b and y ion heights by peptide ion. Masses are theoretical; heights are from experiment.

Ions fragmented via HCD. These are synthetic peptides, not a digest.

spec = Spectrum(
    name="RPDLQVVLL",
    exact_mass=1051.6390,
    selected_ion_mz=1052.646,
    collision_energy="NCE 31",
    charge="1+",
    ions=[(254.161, 54, "b(2)"), (369.188, 100, "b(3)"), (482.272, 18, "b(4)"), (610.331, 13, "b(5)"), (709.399, 15, "b(6)"), (808.468, 18, "b(7)"), (921.552, 21, "b(8)")]
)

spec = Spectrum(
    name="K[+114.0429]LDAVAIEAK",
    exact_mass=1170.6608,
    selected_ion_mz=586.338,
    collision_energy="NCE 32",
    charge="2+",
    ions=[(147.113, 12, "y(1)"), (218.150, 32, "y(2)"), (347.193, 18, "y(3)"), (356.229, 13, "b(2)"), (460.277, 10, "y(4)"), (471.256, 10, "b(3)"), (531.314, 25, "y(5)"), (542.293, 9, "b(4)"), (630.382, 13, "y(6)"), (641.362, 8, "b(5)"), (701.419, 20, "y(7)"), (712.399, 17, "b(6)"), (816.446, 100, "y(8)"), (825.483, 7, "b(7)"), (929.530, 32, "y(9)"), (954.525, 6, "b(8)")]
)

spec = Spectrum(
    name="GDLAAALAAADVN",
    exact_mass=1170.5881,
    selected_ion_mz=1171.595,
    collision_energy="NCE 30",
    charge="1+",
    ions=[(286.140, 11, "b(3)"), (357.177, 34, "b(4)"), (428.214, 72, "b(5)"), (499.251, 100, "b(6)"), (612.335, 74, "b(7)"), (683.372, 74, "b(8)"), (754.409, 40, "b(9)"), (825.446, 9, "b(10)"), (940.473, 9, "b(11)")]
)

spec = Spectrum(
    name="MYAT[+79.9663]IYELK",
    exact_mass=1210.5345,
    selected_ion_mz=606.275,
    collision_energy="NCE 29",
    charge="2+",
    ions=[(147.113, 47, "y(1)"), (260.197, 65, "y(2)"), (295.111, 100, "b(2)"), (366.148, 23, "b(3)"), (389.239, 22, "y(3)"), (540.754, 23, "y(8)^2+"), (552.303, 90, "y(4)"), (665.387, 56, "y(5)"), (846.401, 21, "y(6)"), (917.438, 65, "y(7)"), (1080.501, 61, "y(8)")]
)

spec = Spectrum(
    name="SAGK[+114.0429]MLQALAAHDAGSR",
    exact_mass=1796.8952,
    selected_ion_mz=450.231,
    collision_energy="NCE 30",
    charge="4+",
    ions=[(159.076, 47, "b(2)"), (175.119, 10, "y(1)"), (216.098, 5, "b(3)"), (299.823, 3, "y(9)^3+"), (319.172, 13, "y(3)"), (321.651, 78, "y(6)^2+"), (351.684, 3, "b(6)^2+"), (357.170, 47, "y(7)^2+"), (390.210, 57, "y(4)"), (392.688, 94, "y(8)^2+"), (449.230, 68, "y(9)^2+"), (458.236, 13, "b(4)"), (484.749, 100, "y(10)^2+"), (505.237, 74, "y(5)"), (528.275, 11, "y(14)^3+"), (547.283, 11, "y(15)^3+"), (548.778, 25, "y(11)^2+"), (570.962, 2, "y(16)^3+"), (589.276, 27, "b(5)"), (605.320, 28, "y(12)^2+"), (642.295, 71, "y(6)"), (670.841, 32, "y(13)^2+"), (702.360, 18, "b(6)"), (713.333, 62, "y(7)"), (784.370, 77, "y(8)"), (830.419, 3, "b(7)"), (897.454, 24, "y(9)"), (968.491, 21, "y(10)"), (1096.549, 5, "y(11)")]
)

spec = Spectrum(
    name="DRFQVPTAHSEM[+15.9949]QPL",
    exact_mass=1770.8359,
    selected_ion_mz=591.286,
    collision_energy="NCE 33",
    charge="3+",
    ions=[(132.102, 8, "y(1)"), (229.155, 100, "y(2)"), (272.135, 2, "b(2)"), (274.135, 6, "b(4)^2+"), (323.669, 2, "b(5)^2+"), (357.213, 18, "y(3)"), (419.204, 2, "b(3)"), (526.767, 11, "b(9)^2+"), (547.262, 20, "b(4)"), (570.283, 10, "b(10)^2+"), (634.805, 22, "b(11)^2+"), (646.331, 20, "b(5)"), (677.327, 1, "y(12)^2+"), (708.322, 28, "b(12)^2+"), (772.352, 18, "b(13)^2+"), (844.431, 2, "b(7)"), (915.468, 7, "b(8)"), (1052.527, 4, "b(9)")]
)